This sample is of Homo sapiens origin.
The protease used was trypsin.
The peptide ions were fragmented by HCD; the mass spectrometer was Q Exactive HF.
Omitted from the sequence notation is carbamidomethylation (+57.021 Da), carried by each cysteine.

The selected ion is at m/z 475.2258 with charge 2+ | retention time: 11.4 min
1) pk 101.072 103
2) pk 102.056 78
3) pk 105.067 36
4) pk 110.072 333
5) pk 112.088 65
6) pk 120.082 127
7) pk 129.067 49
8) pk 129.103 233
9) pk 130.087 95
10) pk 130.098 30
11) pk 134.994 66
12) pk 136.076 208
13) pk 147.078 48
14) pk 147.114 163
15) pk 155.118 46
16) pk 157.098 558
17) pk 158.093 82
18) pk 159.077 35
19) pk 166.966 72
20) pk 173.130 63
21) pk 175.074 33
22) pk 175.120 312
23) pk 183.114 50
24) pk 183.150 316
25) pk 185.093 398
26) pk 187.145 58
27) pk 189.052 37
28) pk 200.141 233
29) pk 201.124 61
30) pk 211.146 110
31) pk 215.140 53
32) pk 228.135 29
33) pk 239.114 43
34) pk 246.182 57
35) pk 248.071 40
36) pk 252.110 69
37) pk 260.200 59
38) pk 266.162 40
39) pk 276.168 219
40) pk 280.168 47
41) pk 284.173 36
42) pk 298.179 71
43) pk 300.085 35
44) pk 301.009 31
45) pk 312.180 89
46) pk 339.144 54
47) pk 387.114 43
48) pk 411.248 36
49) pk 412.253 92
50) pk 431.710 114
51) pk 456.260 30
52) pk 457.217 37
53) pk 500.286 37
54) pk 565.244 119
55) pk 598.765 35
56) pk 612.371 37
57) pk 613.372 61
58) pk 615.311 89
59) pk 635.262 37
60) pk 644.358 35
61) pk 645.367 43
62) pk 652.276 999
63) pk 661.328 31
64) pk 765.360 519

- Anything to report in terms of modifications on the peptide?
  No modifications to list.

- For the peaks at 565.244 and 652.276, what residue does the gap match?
  Subtraction gives 87.032, which matches the residue mass of serine (S) (87.032).

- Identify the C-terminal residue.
  R (arginine).

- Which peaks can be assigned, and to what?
  102.056: imm(E); 112.088: imm(R-NH3); 157.098: a2; 158.093: y1-NH3; 173.130: internal IS-CO; 175.120: y1; 183.114: internal IS-H2O; 183.150: internal PI-CO; 185.093: b2; 201.124: internal IS; 211.146: internal PI; 248.071: internal SC; 276.168: y2; 280.168: b3-H2O; 298.179: b3; 431.710: y7^2+; 565.244: y4; 652.276: y5; 765.360: y6

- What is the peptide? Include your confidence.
  SPISCETR
Probability: 98%

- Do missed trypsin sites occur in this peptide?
  It has none.